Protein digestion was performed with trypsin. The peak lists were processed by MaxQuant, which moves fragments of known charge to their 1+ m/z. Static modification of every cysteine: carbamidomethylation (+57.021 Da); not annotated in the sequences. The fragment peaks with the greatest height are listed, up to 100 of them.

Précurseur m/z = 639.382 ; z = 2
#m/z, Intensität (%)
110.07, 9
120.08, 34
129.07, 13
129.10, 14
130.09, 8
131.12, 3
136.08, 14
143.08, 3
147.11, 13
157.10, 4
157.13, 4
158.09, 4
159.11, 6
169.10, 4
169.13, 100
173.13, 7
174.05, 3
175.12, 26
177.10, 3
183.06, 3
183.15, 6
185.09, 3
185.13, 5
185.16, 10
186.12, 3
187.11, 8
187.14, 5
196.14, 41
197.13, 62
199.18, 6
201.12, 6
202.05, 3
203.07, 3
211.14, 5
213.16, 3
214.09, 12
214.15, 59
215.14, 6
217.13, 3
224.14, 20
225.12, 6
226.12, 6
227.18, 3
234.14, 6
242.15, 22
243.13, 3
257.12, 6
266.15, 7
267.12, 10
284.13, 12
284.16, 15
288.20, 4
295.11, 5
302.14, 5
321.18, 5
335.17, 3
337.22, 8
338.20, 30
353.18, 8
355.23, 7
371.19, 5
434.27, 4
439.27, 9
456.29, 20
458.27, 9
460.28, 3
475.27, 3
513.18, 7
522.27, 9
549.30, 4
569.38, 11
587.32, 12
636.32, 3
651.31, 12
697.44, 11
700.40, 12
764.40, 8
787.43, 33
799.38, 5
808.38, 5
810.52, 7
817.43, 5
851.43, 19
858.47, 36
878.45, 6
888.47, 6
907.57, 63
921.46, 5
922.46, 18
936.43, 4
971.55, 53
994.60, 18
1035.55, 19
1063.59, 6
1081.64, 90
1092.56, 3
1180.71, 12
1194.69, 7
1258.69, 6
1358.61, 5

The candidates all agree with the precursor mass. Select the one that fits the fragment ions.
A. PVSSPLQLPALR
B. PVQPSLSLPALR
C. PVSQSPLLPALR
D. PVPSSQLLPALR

The answer is A. The matched b and y ions number 13 for A, 7 for B, 9 for C and 8 for D.

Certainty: very high
Assignments:
158.09,y1-NH3
169.13,a2
175.12,y1
197.13,b2
266.15,b3-H2O
284.16,b3
288.20,y2
353.18,b4-H2O
355.23,int. LQL
371.19,b4
439.27,y4-NH3
456.29,y4
569.38,y5
697.44,y6
810.52,y7
907.57,y8
994.60,y9
1081.64,y10
1180.71,y11